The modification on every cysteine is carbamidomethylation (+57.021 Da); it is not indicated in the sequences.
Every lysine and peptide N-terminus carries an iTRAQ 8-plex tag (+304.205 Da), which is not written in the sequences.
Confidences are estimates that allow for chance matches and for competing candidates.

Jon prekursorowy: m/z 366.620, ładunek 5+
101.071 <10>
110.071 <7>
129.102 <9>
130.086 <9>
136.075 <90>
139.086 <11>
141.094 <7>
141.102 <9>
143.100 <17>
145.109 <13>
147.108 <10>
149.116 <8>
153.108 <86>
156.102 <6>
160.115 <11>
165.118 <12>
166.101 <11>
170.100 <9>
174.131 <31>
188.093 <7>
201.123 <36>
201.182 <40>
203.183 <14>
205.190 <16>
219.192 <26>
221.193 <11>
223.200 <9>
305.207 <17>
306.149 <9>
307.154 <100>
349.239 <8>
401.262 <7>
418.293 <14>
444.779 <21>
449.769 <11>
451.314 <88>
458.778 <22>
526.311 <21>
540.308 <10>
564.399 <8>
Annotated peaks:
  451.314 y1
  564.399 y2
  418.293 b1
  458.778 b6^2
  540.308 b7^2
  449.769 b6-H2O^2
  136.075 imm Y
First choice: LSRPASYADIK
Confidence in the match: high, 99%
Elemental formula: C68[13C]14H137N21[15N]2O23 | Theoretical neutral mass: 1828.0668 Da | Share of listed intensity explained: 28% | Bond coverage: 5 of 10 | Stretches of unproven order: S2-S6, A8-D9

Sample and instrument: Peptides were generated by digestion with trypsin. The mass spectrometer was Q Exactive.